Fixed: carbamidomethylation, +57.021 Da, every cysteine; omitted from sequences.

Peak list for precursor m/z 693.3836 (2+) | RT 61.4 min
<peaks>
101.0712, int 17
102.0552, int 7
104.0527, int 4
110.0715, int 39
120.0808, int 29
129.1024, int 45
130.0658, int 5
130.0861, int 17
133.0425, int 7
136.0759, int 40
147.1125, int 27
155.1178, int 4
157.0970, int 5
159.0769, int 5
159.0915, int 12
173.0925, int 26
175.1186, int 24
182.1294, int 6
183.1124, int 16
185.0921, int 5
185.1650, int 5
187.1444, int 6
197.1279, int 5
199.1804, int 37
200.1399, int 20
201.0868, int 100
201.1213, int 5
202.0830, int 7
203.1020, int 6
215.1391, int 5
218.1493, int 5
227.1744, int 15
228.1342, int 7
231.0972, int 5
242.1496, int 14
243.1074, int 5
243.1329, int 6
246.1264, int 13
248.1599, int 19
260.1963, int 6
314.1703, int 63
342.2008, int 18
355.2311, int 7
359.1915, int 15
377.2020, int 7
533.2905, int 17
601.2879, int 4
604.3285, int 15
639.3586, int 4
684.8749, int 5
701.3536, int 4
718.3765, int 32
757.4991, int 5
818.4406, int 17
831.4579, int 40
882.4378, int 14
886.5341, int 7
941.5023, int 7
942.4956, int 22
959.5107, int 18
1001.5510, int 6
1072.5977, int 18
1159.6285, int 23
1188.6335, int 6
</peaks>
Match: AELLQLNAGVETK
Posterior probability: 50%
Lower-ranked matches: AEILQLNAGVETK - 50%
Leucine and isoleucine cannot be told apart here.
Observed mass: 1384.753 Da
Peak assignments (best match): 201.0868 is b2, 314.1703 is b3, 129.1024 is y1-H2O, 831.4579 is y8, 199.1804 is internal-LL-CO, 718.3765 is y7, 147.1125 is y1, 173.0925 is a2, 942.4956 is y9-NH3, 200.1399 is internal-LN-CO, 248.1599 is y2, 959.5107 is y9, 1072.5977 is y10, 130.0861 is y1-NH3, 101.0712 is immonium Q, 533.2905 is y5, 604.3285 is y6, 227.1744 is internal-LL, 359.1915 is y3-H2O, 242.1496 is internal-LQ, 377.2020 is y3, 228.1342 is internal-LN, 941.5023 is y9-H2O, 102.0552 is immonium E, 355.2311 is internal-LLQ, 243.1329 is internal-EL, 203.1020 is internal-ET-CO, 157.0970 is internal-GV, 243.1074 is internal-NAG, 215.1391 is internal-EL-CO, 684.8749 is precursor-NH3(2+), 231.0972 is internal-ET

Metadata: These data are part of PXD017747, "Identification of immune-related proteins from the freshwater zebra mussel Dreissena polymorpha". The sample originates from Dreissena polymorpha. Proteins were subjected to digestion with trypsin. Run on Q Exactive HF.